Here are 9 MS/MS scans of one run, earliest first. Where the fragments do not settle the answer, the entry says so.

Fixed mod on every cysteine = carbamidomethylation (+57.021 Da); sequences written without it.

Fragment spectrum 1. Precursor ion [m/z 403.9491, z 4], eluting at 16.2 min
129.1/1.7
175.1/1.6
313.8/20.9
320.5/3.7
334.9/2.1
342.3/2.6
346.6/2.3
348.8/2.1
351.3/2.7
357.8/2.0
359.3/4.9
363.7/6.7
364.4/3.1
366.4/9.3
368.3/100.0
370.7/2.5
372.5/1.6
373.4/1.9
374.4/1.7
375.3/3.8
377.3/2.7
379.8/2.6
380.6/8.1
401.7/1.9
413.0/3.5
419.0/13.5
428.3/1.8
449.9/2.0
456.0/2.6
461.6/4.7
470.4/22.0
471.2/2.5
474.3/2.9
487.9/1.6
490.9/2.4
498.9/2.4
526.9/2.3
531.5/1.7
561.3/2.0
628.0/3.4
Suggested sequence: (+27.99)-DSKDSLHANTANRR 55%; else DS(+27.99)KDSLHANTANRR 25%; else DSK(+27.99)DSLHANTANRR 5%; else none of these 15%
The peaks do not settle the modification site.
Fragment assignments (best match): y(8) 3+ (313.8); b(3) (359.3); y(6) 2+ (366.4); y(10) 3+ (380.6); y(11) 3+ (419.0); y(8) 2+ (470.4); b(4) (474.3); b(9) 2+ (498.9); y(9) 2+ (526.9); y(11) 2+ (628.0)

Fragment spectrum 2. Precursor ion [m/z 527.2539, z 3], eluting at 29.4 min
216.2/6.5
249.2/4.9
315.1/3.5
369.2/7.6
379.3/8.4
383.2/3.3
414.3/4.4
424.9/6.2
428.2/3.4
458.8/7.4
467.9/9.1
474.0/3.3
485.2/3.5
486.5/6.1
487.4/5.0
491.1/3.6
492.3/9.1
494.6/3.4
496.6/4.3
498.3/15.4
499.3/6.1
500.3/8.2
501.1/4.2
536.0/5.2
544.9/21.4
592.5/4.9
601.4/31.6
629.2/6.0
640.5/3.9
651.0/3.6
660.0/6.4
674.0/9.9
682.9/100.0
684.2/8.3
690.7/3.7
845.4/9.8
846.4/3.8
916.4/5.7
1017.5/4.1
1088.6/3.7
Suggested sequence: SKYLATAS(+27.99)TMDHAR 60%; else SKYLATAST(+27.99)MDHAR 30%
The peaks do not settle the modification site.
Fragment assignments (best match): b(2) (216.2); b(3) (379.3); y(3) (383.2); y(7)-H2O 2+ (414.3); y(8) 2+ (458.8); b(4) (492.3); y(4) (498.3); y(4) M+1 (499.3); y(9)-H2O 2+ (500.3); y(10) 2+ (544.9); y(11) 2+ (601.4); y(5) (629.2); y(12)-H2O 2+ (674.0); y(12) 2+ (682.9); y(7) (845.4); y(7) M+1 (846.4); y(8) (916.4); y(9) (1017.5); y(10) (1088.6)

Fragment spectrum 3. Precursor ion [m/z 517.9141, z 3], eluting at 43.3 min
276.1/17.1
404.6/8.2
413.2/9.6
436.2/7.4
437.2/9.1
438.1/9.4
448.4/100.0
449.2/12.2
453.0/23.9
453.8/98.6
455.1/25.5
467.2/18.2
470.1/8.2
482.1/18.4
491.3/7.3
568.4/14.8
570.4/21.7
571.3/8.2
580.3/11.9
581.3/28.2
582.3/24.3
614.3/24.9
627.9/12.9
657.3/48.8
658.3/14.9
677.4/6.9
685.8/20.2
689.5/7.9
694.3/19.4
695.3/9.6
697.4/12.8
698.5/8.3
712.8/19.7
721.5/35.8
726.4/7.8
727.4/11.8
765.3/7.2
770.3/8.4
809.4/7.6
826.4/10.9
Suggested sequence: (+27.99)-RLDEDLAGYCRR 70%; else none of these 30%
Fragment assignments: b(3) (413.2); y(7) 2+ (448.4); y(3) (491.3); y(9) 2+ (570.4); y(10) 2+ (627.9); b(5) (657.3); b(5) M+1 (658.3); b(11) 2+ (689.5); y(5)-NH3 (694.3); y(5)-NH3 M+1 (695.3); y(6)-NH3 (765.3); b(6) (770.3)

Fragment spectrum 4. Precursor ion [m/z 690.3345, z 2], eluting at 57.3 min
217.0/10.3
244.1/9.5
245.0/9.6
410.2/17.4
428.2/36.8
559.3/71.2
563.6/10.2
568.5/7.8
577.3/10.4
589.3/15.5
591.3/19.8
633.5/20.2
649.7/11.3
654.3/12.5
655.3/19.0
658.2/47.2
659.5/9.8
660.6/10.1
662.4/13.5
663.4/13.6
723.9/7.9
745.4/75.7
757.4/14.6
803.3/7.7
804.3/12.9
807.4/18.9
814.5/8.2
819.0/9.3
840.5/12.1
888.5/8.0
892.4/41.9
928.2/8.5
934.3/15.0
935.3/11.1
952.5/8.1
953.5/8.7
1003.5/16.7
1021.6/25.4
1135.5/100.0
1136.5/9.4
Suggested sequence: IMNT(+27.99)FSVMPSPK 90%
Fragment assignments: a(2) (217.0); y(2) (244.1); b(2) (245.0); y(4)-H2O (410.2); y(4) (428.2); y(5) (559.3); y(10) 2+ (568.5); y(6) (658.2); y(7) (745.4); b(7)-H2O (803.3); b(7)-NH3 (804.3); y(8) (892.4); b(8)-H2O (934.3); b(8) (952.5); y(9)-H2O (1003.5); y(9) (1021.6); y(10) (1135.5)

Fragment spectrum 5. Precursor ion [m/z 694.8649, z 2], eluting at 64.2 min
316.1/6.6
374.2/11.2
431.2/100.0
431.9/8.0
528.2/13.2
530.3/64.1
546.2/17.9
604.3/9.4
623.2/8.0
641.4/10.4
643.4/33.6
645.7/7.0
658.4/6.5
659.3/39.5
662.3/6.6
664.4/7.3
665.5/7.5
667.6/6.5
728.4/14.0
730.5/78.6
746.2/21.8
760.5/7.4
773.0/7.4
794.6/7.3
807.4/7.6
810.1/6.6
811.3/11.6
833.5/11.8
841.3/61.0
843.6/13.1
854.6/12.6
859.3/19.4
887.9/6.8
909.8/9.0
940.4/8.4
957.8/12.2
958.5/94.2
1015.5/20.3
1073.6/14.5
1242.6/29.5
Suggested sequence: (+27.99)-SSLDDLSIVGQVK 45%; else S(+27.99)SLDDLSIVGQVK 20%; else SS(+27.99)LDDLSIVGQVK 20%
The peaks do not settle the modification site.
Fragment assignments (best match): b(3) (316.1); y(3) (374.2); b(4) or y(4) (431.2); b(5)-H2O (528.2); y(5) (530.3); b(5) (546.2); b(6)-H2O (641.4); y(6) (643.4); b(6) (659.3); b(7)-H2O (728.4); y(7) (730.5); b(7) (746.2); b(8)-H2O (841.3); y(8) (843.6); b(8) (859.3); y(9) or b(9) (958.5); b(10) (1015.5); y(10) (1073.6); b(12) (1242.6)

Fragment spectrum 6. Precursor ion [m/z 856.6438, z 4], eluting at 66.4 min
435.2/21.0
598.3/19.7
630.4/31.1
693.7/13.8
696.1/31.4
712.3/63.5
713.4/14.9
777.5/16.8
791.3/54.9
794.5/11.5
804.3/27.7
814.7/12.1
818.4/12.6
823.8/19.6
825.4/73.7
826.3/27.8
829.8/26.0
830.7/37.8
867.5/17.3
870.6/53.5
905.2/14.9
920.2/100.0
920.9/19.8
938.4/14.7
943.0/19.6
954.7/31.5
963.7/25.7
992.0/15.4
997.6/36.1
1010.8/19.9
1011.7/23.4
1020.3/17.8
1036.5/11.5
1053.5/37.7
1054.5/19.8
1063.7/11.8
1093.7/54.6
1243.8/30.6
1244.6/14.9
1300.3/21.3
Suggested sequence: YFHRPADGSEVMYDAVSIM(+15.99)NADILNYCQK 90%
Fragment assignments: y(3) (435.2); y(4) (598.3); b(11) 2+ (630.4); b(12) 2+ (696.1); y(5) (712.3); y(5) M+1 (713.4); b(13) 2+ (777.5); b(21) 3+ (791.3); y(6) (825.4); y(6) M+1 (826.3); b(22) 3+ (829.8); b(15) 2+ (870.6); b(16) 2+ (920.2); y(7) (938.4); b(25) 3+ (943.0); b(17)-H2O 2+ (954.7); b(17) 2+ (963.7); b(18) 2+ (1020.3); y(8)-NH3 (1036.5); y(8) (1053.5); y(8) M+1 (1054.5); b(19) 2+ (1093.7); b(22) 2+ (1243.8); b(23) 2+ (1300.3)

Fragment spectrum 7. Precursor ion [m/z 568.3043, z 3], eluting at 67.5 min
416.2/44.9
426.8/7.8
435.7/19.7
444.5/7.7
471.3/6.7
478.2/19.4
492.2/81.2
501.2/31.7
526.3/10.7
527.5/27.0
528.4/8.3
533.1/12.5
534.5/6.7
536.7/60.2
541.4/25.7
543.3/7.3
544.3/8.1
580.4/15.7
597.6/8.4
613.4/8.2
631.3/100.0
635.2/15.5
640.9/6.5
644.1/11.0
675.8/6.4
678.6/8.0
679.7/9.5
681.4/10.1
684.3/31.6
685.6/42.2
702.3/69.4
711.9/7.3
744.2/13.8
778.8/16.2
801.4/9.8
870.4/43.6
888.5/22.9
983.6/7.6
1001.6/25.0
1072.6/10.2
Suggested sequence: (+27.99)-TPIGSFLGSLASQPATK 40%; else TPIGS(+27.99)FLGSLASQPATK 25%; else T(+27.99)PIGSFLGSLASQPATK 10%; else TPIGSFLGS(+27.99)LASQPATK 5%; else none of these 20%
The peaks do not settle the modification site.
Fragment assignments (best match): y(4) (416.2); b(9)-H2O 2+ (435.7); y(10)-H2O 2+ (471.3); b(10)-H2O 2+ (492.2); b(10) 2+ (501.2); y(5)-H2O (526.3); y(11) 2+ or b(11) 2+ (536.7); y(5) (544.3); b(12) 2+ (580.4); y(6)-H2O or b(6)-H2O (613.4); y(6) or b(6) (631.3); y(7) (702.3); b(7) (744.2); b(8) (801.4); b(9) (888.5); b(10)-H2O (983.6); b(10) (1001.6); y(11) or b(11) (1072.6)

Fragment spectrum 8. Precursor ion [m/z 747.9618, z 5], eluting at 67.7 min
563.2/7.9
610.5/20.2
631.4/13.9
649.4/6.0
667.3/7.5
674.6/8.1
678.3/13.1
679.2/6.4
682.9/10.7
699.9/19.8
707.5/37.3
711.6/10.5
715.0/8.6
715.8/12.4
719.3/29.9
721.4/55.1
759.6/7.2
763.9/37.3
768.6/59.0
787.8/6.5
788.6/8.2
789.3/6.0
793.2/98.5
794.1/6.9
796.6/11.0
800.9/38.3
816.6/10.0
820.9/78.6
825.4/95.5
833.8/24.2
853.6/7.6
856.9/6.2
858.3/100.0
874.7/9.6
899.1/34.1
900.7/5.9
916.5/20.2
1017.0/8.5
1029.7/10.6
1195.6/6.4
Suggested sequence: GSYMEVEDNRS(+79.97)QVETEDLILKPGVVHVIDIDR 20%; else GS(+79.97)YMEVEDNRSQVETEDLILKPGVVHVIDIDR 10%; else GSYMEVEDNRSQVET(+79.97)EDLILKPGVVHVIDIDR 5%; else none of these 65%
The peaks do not settle the modification site.
Fragment assignments (best match): y(11) 2+ (610.5); y(5) (631.4); b(6)-H2O (649.4); b(6) (667.3); y(12) 2+ or b(11) 2+ (674.6); y(18) 3+ (678.3); y(19) 3+ (721.4); y(14) 2+ (787.8); b(13) 2+ (788.6)

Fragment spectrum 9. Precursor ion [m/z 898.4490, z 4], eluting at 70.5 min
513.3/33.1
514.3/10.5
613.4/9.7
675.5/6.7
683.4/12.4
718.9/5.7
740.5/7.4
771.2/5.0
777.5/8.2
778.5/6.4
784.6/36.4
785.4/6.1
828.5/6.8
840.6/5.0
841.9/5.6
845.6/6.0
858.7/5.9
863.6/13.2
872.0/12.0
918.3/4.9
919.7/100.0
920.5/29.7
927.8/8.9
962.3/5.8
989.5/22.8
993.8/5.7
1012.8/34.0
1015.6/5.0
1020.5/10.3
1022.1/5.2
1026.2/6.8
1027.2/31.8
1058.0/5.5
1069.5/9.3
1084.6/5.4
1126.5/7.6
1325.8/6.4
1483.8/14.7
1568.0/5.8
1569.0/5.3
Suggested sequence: TAGAQVVLTDQELQLWPSDLDKPSAS(+27.99)EGLPPGSR 20%; else TAGAQVVLTDQELQLWPSDLDKPS(+27.99)ASEGLPPGSR 10%; else TAGAQVVLTDQELQLWPS(+27.99)DLDKPSASEGLPPGSR 5%; else none of these 65%
The peaks do not settle the modification site.
Fragment assignments (best match): y(5) (513.3); y(5) M+1 (514.3); y(18) 3+ (613.4); y(19) 3+ (675.5); y(7) (683.4); b(8) (740.5); b(15) 2+ (784.6); y(18) 2+ (919.7); y(19) 2+ (1012.8); y(28) 3+ (1022.1); b(19) 2+ (1027.2); y(20) 2+ (1069.5); b(11) (1084.6); b(15) (1568.0); b(15) M+1 (1569.0)

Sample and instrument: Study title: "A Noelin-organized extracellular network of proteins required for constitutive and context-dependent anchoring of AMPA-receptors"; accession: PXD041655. Species in the dataset: Mus musculus and Rattus norvegicus. Recorded for this sample: method: Orbitrap Elite, nanoLC-MS/MS, CID top-10, positive; genotype: wild type; treatment: affinity purification with anti-GluA1-4 antibody mix. The protein sample was treated with trypsin for digestion. Fragmentation used: CID. Expect fragment mass errors of up to 0.5 m/z.